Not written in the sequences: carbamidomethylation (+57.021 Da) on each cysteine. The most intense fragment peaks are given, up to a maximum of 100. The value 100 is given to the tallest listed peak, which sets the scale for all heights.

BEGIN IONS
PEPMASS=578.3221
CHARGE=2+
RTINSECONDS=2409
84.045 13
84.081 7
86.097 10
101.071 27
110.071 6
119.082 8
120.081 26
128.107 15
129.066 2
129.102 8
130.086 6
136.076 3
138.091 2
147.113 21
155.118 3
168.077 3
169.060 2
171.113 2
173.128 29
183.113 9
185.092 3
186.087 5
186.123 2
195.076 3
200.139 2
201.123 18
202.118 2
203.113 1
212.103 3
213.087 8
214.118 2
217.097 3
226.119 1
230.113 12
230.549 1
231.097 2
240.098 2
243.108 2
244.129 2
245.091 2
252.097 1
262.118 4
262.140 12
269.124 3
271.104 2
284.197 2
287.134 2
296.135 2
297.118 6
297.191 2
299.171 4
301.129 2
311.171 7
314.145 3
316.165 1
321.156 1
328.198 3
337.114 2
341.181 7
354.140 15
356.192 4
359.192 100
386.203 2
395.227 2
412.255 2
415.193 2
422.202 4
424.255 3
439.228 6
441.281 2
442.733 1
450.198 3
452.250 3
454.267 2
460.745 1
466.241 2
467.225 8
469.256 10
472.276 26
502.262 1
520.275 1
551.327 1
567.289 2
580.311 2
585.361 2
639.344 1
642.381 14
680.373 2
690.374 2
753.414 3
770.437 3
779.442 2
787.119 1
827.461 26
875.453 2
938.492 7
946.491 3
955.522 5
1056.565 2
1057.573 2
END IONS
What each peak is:
147.113: y1 +K
262.140: y2 +D
359.192: y3 +P
472.276: y4 +L
585.361: y5 +L
642.381: y6 +G
770.437: y7 +Q
827.461: y8 +G
955.522: y9 +Q
1056.565: y10 +T
201.123: b2 +VT
386.203: b4 +QG
129.102: y1-H2O
130.086: y1-NH3
244.129: y2-H2O
341.181: y3-H2O
454.267: y4-H2O
753.414: y7-NH3
938.492: y9-NH3
469.256: y9-H2O++
520.275: y10-NH3++
183.113: b2-H2O
311.171: b3-H2O
779.442: b8-H2O
173.128: a2
171.113: GL internal
185.092: PD-CO internal
186.087: QG internal
202.118: TQ-CO internal
212.103: TQ-H2O internal
213.087: PD internal
230.113: TQ internal
243.108: GQG internal
269.124: TQG-H2O internal
284.197: GLL internal
287.134: TQG internal
299.171: QGL internal
314.145: QGQ internal
356.192: GQGL internal
412.255: QGLL internal
415.193: TQGQ internal
84.045: immonium Q-NH3
84.081: immonium K-NH3
86.097: immonium L/I
101.071: immonium Q
1057.573: y10 isotope
Candidate peptides: {"VTQGQGLLPDK": "99%"}
Formula: C50H86N14O17; Calculated monoisotopic mass: 1154.6295 Da; Mass error: +0.1 ppm; Intensity explained: 70%; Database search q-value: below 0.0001

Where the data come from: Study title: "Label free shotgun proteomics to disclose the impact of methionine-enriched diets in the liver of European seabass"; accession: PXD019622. The sample was obtained from Dicentrarchus labrax. Recorded for this sample: material: liver; time: 85 days of feeding. Proteolytic enzyme: trypsin. What were the spectra measured on? Q Exactive.